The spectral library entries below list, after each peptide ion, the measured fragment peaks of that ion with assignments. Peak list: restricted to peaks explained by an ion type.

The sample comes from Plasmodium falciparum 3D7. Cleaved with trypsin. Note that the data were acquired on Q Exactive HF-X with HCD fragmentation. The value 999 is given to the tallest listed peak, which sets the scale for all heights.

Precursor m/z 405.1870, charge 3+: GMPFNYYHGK
84.082	574	imm(K-NH3)
136.076	699	imm(Y)
161.075	999	a2
204.135	273	y2
341.193	482	y3
359.172	179	int PFN
504.255	137	y4
667.316	151	y5
764.336	70	y6-NH3
781.367	406	y6
911.418	48	y7-NH3
928.437	337	y7
Reliability: high

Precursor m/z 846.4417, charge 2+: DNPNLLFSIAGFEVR
120.081	154	imm(F)
175.120	150	y1
212.104	753	int NP
230.077	201	b2
274.189	237	y2
325.188	539	int PNL
403.230	111	y3
424.147	134	b4-NH3
438.274	133	int PNLL
441.173	199	b4
526.263	71	a5
537.231	133	b5-NH3
554.256	283	b5
607.327	257	y5
678.358	444	y6
791.449	259	y7
878.474	669	y8
1025.544	999	y9
1138.630	665	y10
1251.704	122	y11
Reliability: high